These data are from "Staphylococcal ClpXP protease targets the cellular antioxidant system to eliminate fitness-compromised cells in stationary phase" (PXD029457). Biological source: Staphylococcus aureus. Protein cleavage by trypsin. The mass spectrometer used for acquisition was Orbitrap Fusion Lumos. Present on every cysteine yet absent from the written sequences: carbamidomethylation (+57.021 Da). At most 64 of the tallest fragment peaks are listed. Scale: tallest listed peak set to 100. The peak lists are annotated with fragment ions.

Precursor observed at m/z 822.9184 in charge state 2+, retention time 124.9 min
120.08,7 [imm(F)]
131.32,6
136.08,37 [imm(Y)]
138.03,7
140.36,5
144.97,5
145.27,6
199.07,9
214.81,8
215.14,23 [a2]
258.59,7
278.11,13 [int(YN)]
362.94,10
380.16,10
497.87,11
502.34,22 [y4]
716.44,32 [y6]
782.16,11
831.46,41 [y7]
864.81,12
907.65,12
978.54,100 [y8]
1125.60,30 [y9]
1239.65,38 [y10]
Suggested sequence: ELYNFFDVDTIIR, probability 99%
Modifications: none
Chemical formula: C77H113N17O23
Monoisotopic mass: 1643.8195 Da
Matched intensity: 74%
Bond coverage: 6 of 12
Order taken from the database: E1-Y3, V8-D9, T10-R13